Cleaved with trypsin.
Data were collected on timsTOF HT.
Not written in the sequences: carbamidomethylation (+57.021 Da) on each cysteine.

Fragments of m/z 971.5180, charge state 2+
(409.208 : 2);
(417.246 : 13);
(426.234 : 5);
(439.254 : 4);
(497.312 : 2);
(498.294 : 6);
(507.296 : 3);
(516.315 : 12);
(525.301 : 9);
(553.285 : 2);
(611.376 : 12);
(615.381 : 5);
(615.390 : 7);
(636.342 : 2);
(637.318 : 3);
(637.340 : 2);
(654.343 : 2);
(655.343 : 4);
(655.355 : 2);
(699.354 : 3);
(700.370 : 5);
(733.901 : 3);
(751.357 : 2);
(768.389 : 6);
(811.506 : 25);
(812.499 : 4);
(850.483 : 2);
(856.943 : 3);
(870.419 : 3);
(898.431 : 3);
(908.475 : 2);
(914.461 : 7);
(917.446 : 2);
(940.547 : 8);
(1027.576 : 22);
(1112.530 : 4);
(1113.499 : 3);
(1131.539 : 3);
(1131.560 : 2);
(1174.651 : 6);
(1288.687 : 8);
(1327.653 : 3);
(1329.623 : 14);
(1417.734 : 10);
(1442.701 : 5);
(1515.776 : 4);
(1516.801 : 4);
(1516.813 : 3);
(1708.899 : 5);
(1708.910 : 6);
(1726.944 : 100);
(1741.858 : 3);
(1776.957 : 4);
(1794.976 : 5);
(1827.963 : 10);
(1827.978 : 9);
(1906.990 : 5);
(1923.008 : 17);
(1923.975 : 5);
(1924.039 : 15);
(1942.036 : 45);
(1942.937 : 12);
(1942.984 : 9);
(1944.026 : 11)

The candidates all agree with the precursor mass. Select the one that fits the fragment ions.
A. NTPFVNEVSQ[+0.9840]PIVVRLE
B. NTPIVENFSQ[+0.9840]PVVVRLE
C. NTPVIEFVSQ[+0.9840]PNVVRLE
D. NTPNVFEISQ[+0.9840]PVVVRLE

B, which is NTPIVENFSQ[+0.9840]PVVVRLE. b and y ion matches: 7 for A, 19 for B, 11 for C and 11 for D.

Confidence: high, 99%
Matched peaks:
ion	m/z
b4-17	409.21
y3	417.25
b4	426.23
PIVE internal	439.25
a5	497.31
b5-18	507.30
y4	516.32
b5	525.30
y5	615.38
b6-18	636.34
b6-17	637.32
b6	654.34
y12-18^2+	700.37
b7-17	751.36
b7	768.39
y7	811.51
b8-17	898.43
y8	940.55
y9	1027.58
b10	1131.54
y10	1174.65
y11	1288.69
b12	1327.65
y12	1417.73
y13	1516.80
y15-18	1708.91
y15	1726.94
b16-18	1776.96
b16	1794.98
y16	1827.98
precursor	1942.04